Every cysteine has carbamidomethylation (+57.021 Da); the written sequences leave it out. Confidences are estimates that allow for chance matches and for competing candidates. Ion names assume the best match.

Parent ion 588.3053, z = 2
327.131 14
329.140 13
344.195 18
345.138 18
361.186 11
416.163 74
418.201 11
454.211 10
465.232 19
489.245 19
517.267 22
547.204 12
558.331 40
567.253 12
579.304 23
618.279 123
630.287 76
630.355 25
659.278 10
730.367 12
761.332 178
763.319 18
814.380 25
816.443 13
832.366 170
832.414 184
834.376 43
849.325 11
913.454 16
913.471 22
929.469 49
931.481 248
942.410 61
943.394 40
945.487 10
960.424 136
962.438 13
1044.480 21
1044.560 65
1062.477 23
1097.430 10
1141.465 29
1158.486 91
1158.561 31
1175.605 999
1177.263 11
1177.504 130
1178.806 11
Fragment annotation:
361.19: y3 +GER
489.25: y4 +Q
618.28: y5 +E
832.41: y6 +K(hib)
931.48: y7 +V
1044.56: y8 +L
344.20: b3 +MLV
558.33: b4 +K(hib)
913.47: y7-18
579.30: p-18(2+)
1175.61: p
ID: MLVK(hib)EQGER - high
Modifications: hydroxyisobutyrylation on K4; Monoisotopic mass: 1174.6016 Da; Matched intensity: 54%; Protein: Coronin-1B (Coro1b, Q9WUM3); Position in protein: 460-468; Order not shown by the fragments: G7-R9

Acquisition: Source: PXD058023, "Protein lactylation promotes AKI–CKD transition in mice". Material from Mus musculus was analysed. Protease for the digest: trypsin. The measurements were made on timsTOF Pro. Where isotope peaks gave a fragment's charge, it was converted to its singly charged m/z.